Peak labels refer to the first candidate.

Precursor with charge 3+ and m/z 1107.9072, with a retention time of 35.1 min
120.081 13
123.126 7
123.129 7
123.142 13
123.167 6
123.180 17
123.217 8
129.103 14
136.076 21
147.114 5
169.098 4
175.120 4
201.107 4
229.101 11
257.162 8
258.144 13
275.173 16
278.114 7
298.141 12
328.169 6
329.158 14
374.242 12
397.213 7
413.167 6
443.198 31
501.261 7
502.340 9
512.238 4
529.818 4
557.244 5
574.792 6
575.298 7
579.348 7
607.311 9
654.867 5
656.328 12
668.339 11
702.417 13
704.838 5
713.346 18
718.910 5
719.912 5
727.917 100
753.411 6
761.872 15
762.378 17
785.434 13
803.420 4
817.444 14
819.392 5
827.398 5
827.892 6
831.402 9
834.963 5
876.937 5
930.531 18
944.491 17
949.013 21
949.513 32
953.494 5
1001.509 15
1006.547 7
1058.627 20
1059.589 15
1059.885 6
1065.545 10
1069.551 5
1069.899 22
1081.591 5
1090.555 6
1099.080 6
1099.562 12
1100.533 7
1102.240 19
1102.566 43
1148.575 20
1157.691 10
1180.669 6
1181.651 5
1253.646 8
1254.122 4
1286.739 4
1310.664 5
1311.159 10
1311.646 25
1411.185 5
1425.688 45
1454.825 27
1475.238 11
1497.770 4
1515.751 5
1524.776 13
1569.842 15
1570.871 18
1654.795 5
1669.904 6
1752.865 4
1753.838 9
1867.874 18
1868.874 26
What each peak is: 120.081 is imm. F, 129.103 is y1-18, 136.076 is imm. Y, 147.114 is y1, 169.098 is int PA, 201.107 is int PM-28, 229.101 is int PM, 257.162 is y2-18, 258.144 is y2-17, 275.173 is y2, 278.114 is int YN, 298.141 is int PAE, 328.169 is int PMV, 329.158 is b3, 374.242 is y3, 397.213 is int PAEV, 413.167 is int DPAE, 443.198 is int PMVD, 501.261 is b9^2+, 502.340 is y4, 529.818 is y9^2+, 574.792 is b10^2+, 575.298 is b10^2+ iso1, 579.348 is y10^2+, 656.328 is b11^2+, 668.339 is b6, 702.417 is y6, 704.838 is b12-17^2+, 713.346 is b12^2+, 718.910 is y13-18^2+, 727.917 is y13^2+, 761.872 is b13^2+, 762.378 is b13^2+ iso1, 785.434 is y14^2+, 817.444 is y7, 827.398 is b14^2+, 831.402 is b7, 834.963 is y15^2+, 876.937 is b15^2+, 930.531 is y8, 944.491 is b8, 949.013 is y17^2+, 949.513 is y17^2+ iso1, 1001.509 is b9, 1058.627 is y9, 1102.240 is precursor-17^3+, 1102.566 is precursor-17^3+ iso1, 1148.575 is b10, 1157.691 is y10, 1286.739 is y11, 1310.664 is b23^2+, 1311.159 is b23^2+ iso1, 1311.646 is b11, 1425.688 is b12, 1454.825 is y13, 1515.751 is b27-17^2+, 1569.842 is y14, 1752.865 is b15, 1867.874 is b16, 1868.874 is b16 iso1
Top hit: DGRPLEYIGFYNPMVDPAEVKIDAEKVQK (confidence 99%)
Molecular formula: C150H233N37O46S
Error: +7.4 ppm
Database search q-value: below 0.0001
Observed mass: 3320.700 Da
Order not shown by the fragments: D1-R3, P4-E6, P17-A18, A24-E25

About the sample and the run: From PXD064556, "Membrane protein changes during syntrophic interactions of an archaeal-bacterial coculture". Organisms in this study: Nitratidesulfovibrio vulgaris str. Hildenborough and Methanococcus maripaludis S2. Conditions of this sample: material: whole cells; medium: CCMA medium, anaerobic, 37 °C; time: stationary phase. Digestion of the proteins employed trypsin. Instrument = Orbitrap Exploris 480; fragmentation = HCD.